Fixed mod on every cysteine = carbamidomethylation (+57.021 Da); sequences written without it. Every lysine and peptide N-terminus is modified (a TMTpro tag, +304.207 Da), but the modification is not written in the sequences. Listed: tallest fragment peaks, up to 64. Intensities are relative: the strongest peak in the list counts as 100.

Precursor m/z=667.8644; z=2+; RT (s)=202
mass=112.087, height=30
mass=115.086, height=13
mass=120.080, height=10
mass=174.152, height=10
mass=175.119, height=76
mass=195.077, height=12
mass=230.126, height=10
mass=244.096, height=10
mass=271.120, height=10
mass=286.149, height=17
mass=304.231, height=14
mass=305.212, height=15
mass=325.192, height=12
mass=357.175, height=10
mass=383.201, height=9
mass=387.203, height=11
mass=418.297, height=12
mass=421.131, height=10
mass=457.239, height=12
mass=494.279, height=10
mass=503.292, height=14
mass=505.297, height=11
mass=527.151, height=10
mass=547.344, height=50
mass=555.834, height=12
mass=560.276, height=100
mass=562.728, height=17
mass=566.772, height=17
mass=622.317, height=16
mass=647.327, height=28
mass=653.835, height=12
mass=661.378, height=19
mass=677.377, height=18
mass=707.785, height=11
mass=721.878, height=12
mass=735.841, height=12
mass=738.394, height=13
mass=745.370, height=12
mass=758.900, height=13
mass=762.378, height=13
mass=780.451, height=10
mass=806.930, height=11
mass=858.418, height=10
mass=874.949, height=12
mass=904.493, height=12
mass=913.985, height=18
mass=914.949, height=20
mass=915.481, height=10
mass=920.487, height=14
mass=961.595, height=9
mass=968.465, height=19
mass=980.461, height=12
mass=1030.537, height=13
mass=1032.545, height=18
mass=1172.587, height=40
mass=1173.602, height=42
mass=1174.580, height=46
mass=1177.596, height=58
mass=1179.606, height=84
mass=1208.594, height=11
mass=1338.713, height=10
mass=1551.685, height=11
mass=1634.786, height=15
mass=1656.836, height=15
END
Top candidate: LELDEQQR
Certainty: almost certain, 99%
PTMs: only the fixed ones | Chemical formula: C50[13C]7H96N14[15N]2O20 | Theoretical neutral mass: 1333.7162 Da | Precursor mass error: -1.5 ppm | Bond coverage: 6 of 7 | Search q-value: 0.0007 | Protein's organism: Homo sapiens | Precursor neutral mass: 1333.714 Da | Stretches of unproven order: L3-D4
Peak annotations:
y4: 560.276
y1: 175.119
b2: 547.344
R-NH3 immonium: 112.087
b6: 1032.545
y2-NH3: 286.149
cleaved tag: 305.212
b1: 418.297
b5: 904.493

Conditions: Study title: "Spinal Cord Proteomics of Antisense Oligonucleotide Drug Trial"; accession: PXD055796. Source species: Homo sapiens. Peptides were generated by digestion with trypsin. Tandem mass spectra were obtained on Orbitrap Astral by means of HCD fragmentation.